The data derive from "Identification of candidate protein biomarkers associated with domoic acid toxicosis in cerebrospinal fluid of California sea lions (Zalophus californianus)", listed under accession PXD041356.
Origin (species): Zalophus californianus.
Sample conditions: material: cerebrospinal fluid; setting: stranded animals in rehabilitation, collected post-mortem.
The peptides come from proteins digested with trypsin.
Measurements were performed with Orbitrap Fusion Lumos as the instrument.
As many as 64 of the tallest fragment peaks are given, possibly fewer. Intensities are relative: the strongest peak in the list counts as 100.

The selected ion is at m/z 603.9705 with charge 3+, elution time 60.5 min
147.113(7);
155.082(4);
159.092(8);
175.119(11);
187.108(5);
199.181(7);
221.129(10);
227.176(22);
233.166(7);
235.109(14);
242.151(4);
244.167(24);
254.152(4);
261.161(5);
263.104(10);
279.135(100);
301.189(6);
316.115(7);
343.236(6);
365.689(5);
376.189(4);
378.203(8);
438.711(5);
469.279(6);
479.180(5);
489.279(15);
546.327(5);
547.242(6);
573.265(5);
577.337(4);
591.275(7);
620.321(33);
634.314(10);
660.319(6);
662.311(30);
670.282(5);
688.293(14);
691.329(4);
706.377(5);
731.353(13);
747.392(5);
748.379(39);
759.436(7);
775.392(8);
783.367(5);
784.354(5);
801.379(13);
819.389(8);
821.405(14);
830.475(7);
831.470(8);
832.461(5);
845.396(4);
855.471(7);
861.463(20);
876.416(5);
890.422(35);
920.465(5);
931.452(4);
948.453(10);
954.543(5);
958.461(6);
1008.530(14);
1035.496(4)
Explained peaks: y1 +K 147.11 | y2 +P 244.17 | y3 +V 343.24 | y5 +AY 577.34 | y6 +E 706.38 | y7 +D 821.41 | y8 +V 920.47 | y9 +D 1035.50 | b5 591.28 | b6 +A 662.31 | b7 +L 775.39 | b8 +D 890.42 | b5-H2O 573.27 | a6 634.31 | int. DEA 316.12 | int. DEAY 479.18
Candidate: RPCFSALDVDEAYVPK (confidence 99%)
Mods: none
Molecular formula: C81H124N20O25S
Calculated monoisotopic mass: 1808.8767 Da
Precursor mass error: +7.1 ppm
Observed mass: 1808.890 Da
Order not fixed by the main ion series: R1-S5, A12-Y13